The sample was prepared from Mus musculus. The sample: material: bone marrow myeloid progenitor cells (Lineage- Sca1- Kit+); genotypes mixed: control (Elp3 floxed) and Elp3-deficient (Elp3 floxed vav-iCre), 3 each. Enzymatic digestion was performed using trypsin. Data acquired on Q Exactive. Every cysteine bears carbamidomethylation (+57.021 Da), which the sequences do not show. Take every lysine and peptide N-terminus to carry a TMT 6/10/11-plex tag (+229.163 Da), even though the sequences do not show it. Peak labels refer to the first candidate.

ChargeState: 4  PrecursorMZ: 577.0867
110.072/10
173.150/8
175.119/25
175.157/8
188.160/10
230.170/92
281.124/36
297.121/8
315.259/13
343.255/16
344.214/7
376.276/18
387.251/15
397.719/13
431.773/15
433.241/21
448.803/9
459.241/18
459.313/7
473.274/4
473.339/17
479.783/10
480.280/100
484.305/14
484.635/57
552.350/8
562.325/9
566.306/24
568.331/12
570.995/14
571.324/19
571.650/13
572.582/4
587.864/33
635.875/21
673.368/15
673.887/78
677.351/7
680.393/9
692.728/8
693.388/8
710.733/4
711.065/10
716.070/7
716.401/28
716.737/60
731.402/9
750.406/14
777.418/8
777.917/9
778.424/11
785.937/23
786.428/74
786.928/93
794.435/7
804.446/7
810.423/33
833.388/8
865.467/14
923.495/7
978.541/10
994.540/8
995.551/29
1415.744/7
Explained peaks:
230.170	tag ion
376.276	y_1
387.251	b_3²⁺
459.313	y_4²⁺
480.280	b_5²⁺
552.350	y_6²⁺
566.306	b_7²⁺
572.582	parent-H2O⁴⁺
587.864	y_7²⁺
673.368	internal KEAN(+0.98)
673.887	y_9²⁺
731.402	y_10²⁺
Top hit: GKEAN(+0.98)GDAGEKSPK
Chance of being right: 0.99
Calculated mass: 2304.3097 Da
Share of listed intensity explained: 31%
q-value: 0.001
Protein: Nucleolar RNA helicase 2 (Ddx21, Q9JIK5)
Taxon: Mus musculus
Measured neutral mass: 2304.318 Da